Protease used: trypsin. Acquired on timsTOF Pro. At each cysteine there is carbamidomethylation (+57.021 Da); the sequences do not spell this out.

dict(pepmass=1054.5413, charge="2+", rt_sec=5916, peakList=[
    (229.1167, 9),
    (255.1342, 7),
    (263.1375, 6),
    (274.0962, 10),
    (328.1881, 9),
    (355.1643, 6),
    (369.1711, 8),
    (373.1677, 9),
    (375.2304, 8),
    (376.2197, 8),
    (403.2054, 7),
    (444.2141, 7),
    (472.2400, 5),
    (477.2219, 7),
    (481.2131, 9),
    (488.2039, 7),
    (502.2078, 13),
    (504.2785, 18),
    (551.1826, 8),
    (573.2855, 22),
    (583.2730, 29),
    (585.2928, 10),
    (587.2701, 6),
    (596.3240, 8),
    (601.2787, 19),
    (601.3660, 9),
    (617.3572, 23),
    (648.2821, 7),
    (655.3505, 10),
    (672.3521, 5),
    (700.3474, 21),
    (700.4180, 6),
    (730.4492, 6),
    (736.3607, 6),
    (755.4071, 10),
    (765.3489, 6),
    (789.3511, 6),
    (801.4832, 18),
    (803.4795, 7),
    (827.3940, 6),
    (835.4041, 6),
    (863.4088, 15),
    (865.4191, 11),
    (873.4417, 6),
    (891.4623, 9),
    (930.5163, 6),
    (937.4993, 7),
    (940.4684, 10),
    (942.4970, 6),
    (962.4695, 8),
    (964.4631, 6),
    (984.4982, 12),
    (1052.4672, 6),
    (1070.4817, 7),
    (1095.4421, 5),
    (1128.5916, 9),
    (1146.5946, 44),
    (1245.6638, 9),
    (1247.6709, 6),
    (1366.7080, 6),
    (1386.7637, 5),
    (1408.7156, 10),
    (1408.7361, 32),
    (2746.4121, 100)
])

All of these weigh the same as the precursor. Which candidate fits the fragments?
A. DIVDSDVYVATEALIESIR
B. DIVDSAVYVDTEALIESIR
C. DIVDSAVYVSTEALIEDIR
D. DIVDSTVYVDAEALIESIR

B fits best. Matched b and y ions: 9 for A, 16 for B, 10 for C and 9 for D.

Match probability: 0.99
Matched peaks:
375.2304: y3
504.2785: y4
617.3572: y5
730.4492: y6
801.4832: y7
930.5163: y8
1146.5946: y10
1245.6638: y11
1408.7361: y12
940.4684: y17^2
229.1167: b2
328.1881: b3
601.2787: b6
700.3474: b7
863.4088: b8
962.4695: b9
1128.5916: y10-H2O
583.2730: b6-H2O
573.2855: a6
672.3521: a7
373.1677: internal-VDSA